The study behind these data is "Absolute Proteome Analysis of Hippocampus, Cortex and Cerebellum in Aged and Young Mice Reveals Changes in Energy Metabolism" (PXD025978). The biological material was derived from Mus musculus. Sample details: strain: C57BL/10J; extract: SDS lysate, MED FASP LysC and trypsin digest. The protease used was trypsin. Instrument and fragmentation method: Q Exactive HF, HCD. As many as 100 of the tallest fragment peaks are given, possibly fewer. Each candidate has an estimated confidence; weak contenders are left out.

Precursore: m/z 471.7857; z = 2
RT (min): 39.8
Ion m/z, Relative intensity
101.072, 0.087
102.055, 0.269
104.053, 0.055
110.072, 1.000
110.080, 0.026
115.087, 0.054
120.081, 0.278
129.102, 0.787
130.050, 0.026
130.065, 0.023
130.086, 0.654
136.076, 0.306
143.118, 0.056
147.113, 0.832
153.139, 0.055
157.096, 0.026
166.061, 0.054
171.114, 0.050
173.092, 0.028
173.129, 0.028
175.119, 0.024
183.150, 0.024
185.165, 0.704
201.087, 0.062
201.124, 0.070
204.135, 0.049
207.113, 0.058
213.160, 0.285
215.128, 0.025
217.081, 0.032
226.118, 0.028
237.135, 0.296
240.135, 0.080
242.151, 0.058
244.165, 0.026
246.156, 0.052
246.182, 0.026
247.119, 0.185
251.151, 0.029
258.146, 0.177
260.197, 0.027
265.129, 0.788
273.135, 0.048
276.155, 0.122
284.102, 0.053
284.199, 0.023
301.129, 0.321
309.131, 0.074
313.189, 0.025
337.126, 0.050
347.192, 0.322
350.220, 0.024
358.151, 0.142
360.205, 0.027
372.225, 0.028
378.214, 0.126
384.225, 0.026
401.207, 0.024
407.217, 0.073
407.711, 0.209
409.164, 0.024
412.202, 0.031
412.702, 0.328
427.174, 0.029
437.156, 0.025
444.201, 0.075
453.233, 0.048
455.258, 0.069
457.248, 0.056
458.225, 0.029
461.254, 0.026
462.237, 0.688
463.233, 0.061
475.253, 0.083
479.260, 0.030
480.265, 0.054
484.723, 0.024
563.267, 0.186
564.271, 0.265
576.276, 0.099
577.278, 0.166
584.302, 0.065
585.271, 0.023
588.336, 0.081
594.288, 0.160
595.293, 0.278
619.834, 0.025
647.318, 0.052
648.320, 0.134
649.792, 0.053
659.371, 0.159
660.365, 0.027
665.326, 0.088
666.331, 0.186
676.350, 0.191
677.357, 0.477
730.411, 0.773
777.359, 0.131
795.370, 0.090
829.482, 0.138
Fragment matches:
- y1 +K, 147.11
- y2 +E, 276.16
- y3 +A, 347.19
- y4 +Q, 475.25
- y5 +I, 588.34
- y6 +A, 659.37
- y7 +A, 730.41
- y8 +V, 829.48
- b2 +IV, 213.16
- b3 +A, 284.20
- y1-H2O, 129.10
- y1-NH3, 130.09
- y2-H2O, 258.15
- y4-H2O, 457.25
- y4-NH3, 458.23
- a2, 185.17
- VAA internal, 242.15
- AIQ internal, 313.19
- AAIQ internal, 384.23
- immonium Q, 101.07
- immonium E, 102.06
Suggested sequence: IVAAIQAEK
Conf.: 0.99
Mods: none
Monoisotopic mass: 941.5546 Da
Precursor mass error: +2.4 ppm
Explained intensity: 38%
Neutral mass: 941.557 Da
Cleavage: one end was not made by the enzyme